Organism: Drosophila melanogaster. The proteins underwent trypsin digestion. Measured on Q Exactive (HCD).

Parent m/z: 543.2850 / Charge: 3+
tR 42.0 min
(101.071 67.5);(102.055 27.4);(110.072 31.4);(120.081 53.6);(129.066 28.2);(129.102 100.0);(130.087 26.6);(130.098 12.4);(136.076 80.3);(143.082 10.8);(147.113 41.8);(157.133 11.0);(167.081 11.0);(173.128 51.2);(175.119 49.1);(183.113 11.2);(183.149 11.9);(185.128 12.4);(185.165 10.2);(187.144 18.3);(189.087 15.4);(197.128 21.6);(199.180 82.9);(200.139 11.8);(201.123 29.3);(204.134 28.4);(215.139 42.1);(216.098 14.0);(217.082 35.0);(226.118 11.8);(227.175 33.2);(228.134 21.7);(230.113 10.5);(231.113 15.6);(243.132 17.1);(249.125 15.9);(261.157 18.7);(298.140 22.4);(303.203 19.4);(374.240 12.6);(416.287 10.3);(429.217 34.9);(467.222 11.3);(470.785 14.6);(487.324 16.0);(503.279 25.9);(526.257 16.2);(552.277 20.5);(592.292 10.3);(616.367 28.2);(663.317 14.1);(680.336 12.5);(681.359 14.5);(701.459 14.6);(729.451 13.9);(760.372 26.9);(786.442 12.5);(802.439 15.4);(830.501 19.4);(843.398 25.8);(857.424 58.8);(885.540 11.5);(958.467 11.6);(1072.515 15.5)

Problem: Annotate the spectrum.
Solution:
- y1, 175.119
- y4, 526.257
- y5, 663.317
- y6, 760.372
- y7, 857.424
- y7 2+, 429.217
- y8, 958.467
- y9, 1072.515
- b2, 227.175
- a2, 199.180
- immonium E, 102.055
- immonium H, 110.072
- immonium Y, 136.076

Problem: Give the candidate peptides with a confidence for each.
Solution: LLSEINTPPHTSYR
ID confidence: 0.99